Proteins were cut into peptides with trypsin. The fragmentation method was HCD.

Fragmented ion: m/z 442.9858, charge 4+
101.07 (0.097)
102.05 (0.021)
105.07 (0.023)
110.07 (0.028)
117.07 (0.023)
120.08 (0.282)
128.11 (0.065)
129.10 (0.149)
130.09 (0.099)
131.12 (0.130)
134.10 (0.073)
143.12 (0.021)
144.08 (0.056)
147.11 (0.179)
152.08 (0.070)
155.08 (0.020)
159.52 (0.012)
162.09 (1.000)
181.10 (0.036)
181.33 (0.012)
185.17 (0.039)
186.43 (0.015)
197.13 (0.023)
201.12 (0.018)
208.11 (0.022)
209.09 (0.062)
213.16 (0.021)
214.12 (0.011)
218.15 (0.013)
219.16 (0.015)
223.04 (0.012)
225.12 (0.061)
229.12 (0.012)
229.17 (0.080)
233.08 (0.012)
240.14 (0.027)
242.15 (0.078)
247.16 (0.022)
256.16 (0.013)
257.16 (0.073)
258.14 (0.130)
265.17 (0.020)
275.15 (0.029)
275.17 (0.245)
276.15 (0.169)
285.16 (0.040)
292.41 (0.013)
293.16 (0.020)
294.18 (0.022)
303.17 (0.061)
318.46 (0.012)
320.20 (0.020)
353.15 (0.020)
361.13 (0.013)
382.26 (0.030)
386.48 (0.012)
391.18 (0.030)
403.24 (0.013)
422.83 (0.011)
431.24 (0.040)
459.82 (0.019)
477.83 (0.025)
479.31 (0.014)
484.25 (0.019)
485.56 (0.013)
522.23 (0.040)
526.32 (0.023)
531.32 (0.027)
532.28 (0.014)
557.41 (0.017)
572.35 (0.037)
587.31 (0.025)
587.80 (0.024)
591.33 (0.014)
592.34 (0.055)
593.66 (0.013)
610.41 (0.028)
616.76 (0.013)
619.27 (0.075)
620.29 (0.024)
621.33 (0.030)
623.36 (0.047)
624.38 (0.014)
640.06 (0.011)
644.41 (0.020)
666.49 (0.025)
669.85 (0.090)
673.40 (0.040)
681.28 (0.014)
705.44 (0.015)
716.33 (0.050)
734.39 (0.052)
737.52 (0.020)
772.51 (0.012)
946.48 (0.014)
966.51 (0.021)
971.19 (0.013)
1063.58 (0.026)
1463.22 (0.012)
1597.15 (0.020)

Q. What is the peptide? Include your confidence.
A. [+42.0106]-FLQPGSPRKPPMDEK
Est. probability: 90%

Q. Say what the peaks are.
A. imm Q at 101.07 | imm E at 102.05 | imm F at 120.08 | y1-H2O at 129.10 | y1-NH3 at 130.09 | y1 at 147.11 | internal PG at 155.08 | a1 at 162.09 | internal LQ at 242.15 | y2-H2O at 258.14 | a2 at 275.17 | y2 at 276.15 | b2-H2O at 285.16 | b2 at 303.17 | y3 at 391.18 | a3 at 403.24 | b3 at 431.24 | internal PRKP at 479.31 | y4 at 522.23 | y5 at 619.27 | internal PGSPRK at 623.36 | y12++ at 669.85 | y6 at 716.33

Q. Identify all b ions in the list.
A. b2 and b3.

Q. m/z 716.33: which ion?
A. m/z 716.33 is labelled y6, which refers to the last 6 residues (PPMDEK), charge 1+.

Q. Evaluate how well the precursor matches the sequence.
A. m/z (calc) = 442.9817; error = +9.2 ppm.

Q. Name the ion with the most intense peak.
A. That's a1 at m/z 162.09, in other words the first residue (F), charge 1+, minus CO.